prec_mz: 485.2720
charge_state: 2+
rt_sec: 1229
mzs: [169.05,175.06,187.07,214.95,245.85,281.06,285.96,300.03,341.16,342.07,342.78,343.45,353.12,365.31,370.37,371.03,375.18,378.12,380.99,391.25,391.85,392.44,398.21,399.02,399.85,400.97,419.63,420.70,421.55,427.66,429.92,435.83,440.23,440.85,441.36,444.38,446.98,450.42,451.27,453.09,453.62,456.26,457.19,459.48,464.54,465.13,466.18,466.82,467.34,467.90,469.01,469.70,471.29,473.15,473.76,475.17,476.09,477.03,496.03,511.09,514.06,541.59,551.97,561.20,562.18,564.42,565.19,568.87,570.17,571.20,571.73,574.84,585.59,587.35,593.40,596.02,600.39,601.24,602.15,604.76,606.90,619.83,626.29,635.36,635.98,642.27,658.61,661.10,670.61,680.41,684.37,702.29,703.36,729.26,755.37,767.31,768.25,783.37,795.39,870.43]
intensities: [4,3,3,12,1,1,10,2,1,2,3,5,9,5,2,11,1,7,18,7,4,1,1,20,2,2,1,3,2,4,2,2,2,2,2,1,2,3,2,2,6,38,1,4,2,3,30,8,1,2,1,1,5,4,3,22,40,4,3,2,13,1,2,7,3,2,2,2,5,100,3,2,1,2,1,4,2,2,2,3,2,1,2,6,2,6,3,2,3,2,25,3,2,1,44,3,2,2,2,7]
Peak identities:
175.06,y_1
456.26,y_4
571.20,y_5
684.37,y_6
755.37,y_7
870.43,y_8
214.95,b_2
285.96,b_3
399.02,b_4
514.06,b_5
795.39,b_8
342.07,y_3-NH3
380.99,b_4-H2O
187.07,a_2
371.03,a_4
476.09,p-H2O^2+
399.85,b_4 iso1
457.19,y_4 iso1
First choice: VDAIDPALR - 0.99
PTMs: none
Elemental formula: C42H72N12O14
Theoretical neutral mass: 968.5291 Da
Precursor mass error: +0.4 ppm
Explained intensity: 56%
Species: Halobacterium salinarum
Observed mass: 968.529 Da

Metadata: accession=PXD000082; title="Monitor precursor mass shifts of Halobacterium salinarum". Species in the dataset: Halobacterium salinarum and Homo sapiens. Experimental condition: strain: NRC-1; material: gas vesicle-depleted cell lysate; medium: complex Halobacterium medium with trace metals (CM+). Protein cleavage by trypsin. Data were collected with CID fragmentation on LTQ Orbitrap. MS2 resolution: low (0.5 m/z tolerance).